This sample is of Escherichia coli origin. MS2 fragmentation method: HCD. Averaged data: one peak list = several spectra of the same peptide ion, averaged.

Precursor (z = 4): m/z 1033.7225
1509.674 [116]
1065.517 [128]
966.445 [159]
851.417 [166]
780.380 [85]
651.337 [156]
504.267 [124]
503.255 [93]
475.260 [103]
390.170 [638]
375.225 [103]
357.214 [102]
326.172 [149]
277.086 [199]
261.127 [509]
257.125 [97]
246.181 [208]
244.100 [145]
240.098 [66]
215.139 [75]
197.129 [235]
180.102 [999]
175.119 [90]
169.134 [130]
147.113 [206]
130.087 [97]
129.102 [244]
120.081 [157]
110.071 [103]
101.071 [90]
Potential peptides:
1. LM(+15.99)EIAQQQHAQQQTAGADASANN(+0.98)AKDDDVVDAEFEEVK, 45%
2. LM(+15.99)EIAQQQHAQQQTAGADASAN(+0.98)NAKDDDVVDAEFEEVK, 45%
Too few site-determining ions to place the modification firmly.
Protein match: Chaperone protein DnaK (dnaK, P0A6Y8)
Position in protein: 598-635
Organism: Escherichia coli
Peak labels, taking the likeliest candidate: 101.071 [immonium Q] | 110.071 [immonium H] | 120.081 [immonium F] | 129.102 [y1-H2O+] | 130.087 [y1-NH3+] | 147.113 [y1+] | 197.129 [b2-CH4SO+] | 246.181 [y2+] | 257.125 [internal QQ] | 261.127 [b2+] | 277.086 [internal M(+15.99)E] | 326.172 [y5++] | 357.214 [y3-H2O+] | 375.225 [y3+] | 390.170 [b3+] | 475.260 [a4+] | 503.255 [b4+] | 504.267 [y4+] | 651.337 [y5+] | 780.380 [y6+] | 851.417 [y7+] | 966.445 [y8+] | 1065.517 [y9+] | 1509.674 [y13+]